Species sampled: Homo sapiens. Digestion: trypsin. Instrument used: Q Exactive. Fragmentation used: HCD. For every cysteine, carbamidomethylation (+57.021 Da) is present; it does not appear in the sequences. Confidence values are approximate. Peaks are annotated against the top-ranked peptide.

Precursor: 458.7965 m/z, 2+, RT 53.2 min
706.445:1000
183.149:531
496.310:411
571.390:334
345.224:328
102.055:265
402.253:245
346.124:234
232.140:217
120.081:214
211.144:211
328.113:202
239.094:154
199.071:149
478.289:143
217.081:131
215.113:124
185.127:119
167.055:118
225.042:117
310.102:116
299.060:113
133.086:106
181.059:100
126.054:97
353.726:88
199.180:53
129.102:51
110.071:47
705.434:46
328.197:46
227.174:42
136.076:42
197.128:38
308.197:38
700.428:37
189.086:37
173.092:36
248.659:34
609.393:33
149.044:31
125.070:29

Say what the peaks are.
y1 +R[Label:13C(6)15N(4)] = 185.13; y4 +PTI = 496.31; y4^2 = 248.66; y5 +L = 609.39; y6 +P = 706.45; y6^2 = 353.73; y7^2 +P = 402.25; b2 +LP = 211.14; b3 +P = 308.20; a2 = 183.15

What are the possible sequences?
1. LPPLPTIR[Label:13C(6)15N(4)], confident, 99%

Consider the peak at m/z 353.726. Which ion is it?
m/z: 353.726 | Ion: y6^2 | Description: the last 6 residues (PLPTIR), charge 2+

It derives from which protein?
Dimethyladenosine transferase 1, mitochondrial (TFB1M, Q8WVM0), residues 12 to 19.

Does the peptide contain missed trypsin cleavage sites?
No.

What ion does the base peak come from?
m/z 706.445, ion y6, the last 6 residues (PLPTIR), charge 1+.